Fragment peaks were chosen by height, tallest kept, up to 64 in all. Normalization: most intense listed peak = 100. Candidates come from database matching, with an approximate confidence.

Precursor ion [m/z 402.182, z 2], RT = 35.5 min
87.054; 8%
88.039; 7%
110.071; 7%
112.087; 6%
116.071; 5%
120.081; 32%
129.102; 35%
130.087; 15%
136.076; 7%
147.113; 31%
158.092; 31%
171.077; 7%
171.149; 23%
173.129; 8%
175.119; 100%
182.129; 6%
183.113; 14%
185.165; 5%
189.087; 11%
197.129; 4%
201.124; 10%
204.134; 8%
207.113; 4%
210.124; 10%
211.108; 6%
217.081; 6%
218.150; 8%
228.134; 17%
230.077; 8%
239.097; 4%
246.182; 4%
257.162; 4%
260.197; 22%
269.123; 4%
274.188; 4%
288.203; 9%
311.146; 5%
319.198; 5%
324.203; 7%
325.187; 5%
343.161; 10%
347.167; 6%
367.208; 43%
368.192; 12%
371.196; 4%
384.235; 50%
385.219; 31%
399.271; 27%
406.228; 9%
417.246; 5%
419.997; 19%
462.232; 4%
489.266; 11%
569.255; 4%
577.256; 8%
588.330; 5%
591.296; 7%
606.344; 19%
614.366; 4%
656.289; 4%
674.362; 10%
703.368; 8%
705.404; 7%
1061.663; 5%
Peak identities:
ion	m/z
y1+ +K	147.11
y2+ +G	204.13
y5+ +YSD	569.26
y6+ +S	656.29
y1-H2O+	129.10
y1-NH3+	130.09
a2+	207.11
immonium D	88.04
immonium F	120.08
immonium Y	136.08
Top candidate: FSYSDGK (strong)
PTMs: none; Formula: C36H50N8O13; Calculated mass: 802.3497 Da; Share of listed intensity explained: 18%; Bond coverage: 4 of 6

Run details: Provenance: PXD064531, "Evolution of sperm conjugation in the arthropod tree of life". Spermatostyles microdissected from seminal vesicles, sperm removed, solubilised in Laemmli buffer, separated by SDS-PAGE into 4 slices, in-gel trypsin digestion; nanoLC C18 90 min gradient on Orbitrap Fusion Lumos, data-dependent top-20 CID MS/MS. Sample details: organism: Cuerna striata; material: spermatostyles (pooled from several males); extract: SDS-PAGE gel slice, in-gel tryptic digest; fraction: gel slice 3. Enzyme: trypsin. MS instrument: Orbitrap Fusion Lumos.